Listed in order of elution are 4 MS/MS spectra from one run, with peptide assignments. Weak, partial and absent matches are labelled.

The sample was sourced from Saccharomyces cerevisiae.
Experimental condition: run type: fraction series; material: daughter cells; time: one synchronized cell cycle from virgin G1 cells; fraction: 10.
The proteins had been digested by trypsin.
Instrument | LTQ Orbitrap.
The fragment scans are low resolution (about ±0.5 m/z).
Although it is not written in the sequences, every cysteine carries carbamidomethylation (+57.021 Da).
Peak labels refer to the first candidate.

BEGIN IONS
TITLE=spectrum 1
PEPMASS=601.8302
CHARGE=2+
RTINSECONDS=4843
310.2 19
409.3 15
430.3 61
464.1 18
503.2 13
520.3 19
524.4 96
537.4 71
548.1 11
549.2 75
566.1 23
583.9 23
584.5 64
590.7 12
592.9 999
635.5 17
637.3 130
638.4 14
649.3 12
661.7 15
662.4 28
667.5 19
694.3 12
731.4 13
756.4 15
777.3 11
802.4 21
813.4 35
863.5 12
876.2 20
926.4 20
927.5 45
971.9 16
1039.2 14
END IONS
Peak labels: 549.2 [y10-H2O^2] | 592.9 [precursor-H2O^2]
Top hit: SALEACVAILR
Probability: 60%

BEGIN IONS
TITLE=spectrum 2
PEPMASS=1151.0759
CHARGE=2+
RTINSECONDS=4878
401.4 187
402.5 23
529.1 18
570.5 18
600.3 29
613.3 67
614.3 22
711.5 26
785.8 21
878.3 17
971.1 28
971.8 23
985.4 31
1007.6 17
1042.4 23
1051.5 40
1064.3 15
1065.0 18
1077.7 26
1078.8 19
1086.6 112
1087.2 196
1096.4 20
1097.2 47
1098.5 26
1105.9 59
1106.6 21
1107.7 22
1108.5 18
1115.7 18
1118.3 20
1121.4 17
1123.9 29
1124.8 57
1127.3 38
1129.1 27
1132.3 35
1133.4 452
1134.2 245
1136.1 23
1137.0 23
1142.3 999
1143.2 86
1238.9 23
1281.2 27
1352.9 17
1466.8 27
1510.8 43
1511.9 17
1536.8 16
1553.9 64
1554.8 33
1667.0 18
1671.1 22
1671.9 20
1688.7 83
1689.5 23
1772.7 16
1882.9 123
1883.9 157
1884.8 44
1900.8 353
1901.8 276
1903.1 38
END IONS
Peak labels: 401.4 [y3] | 613.3 [y5] | 1124.8 [y10] | 785.8 [y15^2] | 971.1 [y18^2] | 1086.6 [y20^2] | 1688.7 [b16] | 1900.8 [b18] | 1106.6 [y10-H2O] | 1107.7 [y10-NH3] | 1466.8 [y14-NH3] | 1553.9 [y15-NH3] | 600.3 [b5-H2O] | 985.4 [b9-H2O] | 1882.9 [b18-H2O] | 1883.9 [b18-NH3] | 1142.3 [precursor-H2O^2] | 402.5 [y3 iso1] | 614.3 [y5 iso1] | 1108.5 [y10-NH3 iso1] | 1554.8 [y15-NH3 iso1] | 1884.8 [b18-NH3 iso1] | 1901.8 [b18 iso1]
Top hit: EACWAISNASSGGLQRPDIIR
Probability: 99%
Calculated mass: 2300.1332 Da | Source protein: Importin subunit alpha (SRP1, Q02821) | Location: 402-422

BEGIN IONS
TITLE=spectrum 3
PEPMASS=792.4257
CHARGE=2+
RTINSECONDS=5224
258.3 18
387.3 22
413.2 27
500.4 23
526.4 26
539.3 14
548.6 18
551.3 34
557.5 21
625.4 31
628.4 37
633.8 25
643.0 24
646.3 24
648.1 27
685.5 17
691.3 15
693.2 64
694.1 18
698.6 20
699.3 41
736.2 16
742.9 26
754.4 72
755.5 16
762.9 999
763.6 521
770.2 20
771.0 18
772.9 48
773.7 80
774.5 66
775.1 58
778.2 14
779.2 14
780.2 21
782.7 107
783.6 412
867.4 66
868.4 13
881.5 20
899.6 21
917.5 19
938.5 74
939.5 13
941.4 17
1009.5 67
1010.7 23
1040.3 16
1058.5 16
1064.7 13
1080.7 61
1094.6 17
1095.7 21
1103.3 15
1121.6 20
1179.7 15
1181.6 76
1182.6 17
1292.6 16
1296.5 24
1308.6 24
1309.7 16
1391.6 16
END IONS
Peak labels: 413.2 [y3] | 526.4 [y4] | 625.4 [y5] | 754.4 [y6] | 867.4 [y7] | 938.5 [y8] | 1009.5 [y9] | 1080.7 [y10] | 1181.6 [y11] | 646.3 [b7] | 1058.5 [b11] | 1308.6 [b13] | 628.4 [b7-H2O] | 699.3 [b8-H2O] | 783.6 [precursor-H2O^2] | 755.5 [y6 iso1] | 868.4 [y7 iso1] | 939.5 [y8 iso1] | 1010.7 [y9 iso1] | 1182.6 [y11 iso1] | 1309.7 [b13 iso1]
Top hit: TGMLTAAAIEVLHEK
Probability: 99%
Calculated mass: 1582.8389 Da | Source protein: Hydroxymethylpyrimidine/phosphomethylpyrimidine kinase THI20 (THI20, Q08224) | Location: 98-112

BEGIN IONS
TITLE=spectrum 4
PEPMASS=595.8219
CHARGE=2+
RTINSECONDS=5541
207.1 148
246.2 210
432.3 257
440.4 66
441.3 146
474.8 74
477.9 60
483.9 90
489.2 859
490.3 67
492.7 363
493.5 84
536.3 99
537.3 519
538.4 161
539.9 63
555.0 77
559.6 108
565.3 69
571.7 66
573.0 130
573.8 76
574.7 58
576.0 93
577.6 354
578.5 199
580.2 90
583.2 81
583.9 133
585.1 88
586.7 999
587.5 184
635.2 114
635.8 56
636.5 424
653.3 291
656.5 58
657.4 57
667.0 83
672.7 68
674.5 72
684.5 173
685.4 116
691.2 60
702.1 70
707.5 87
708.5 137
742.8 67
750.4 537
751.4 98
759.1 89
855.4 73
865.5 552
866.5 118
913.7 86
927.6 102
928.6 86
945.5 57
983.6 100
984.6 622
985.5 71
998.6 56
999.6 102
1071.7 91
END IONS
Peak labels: none made
Top hit: no peptide assigned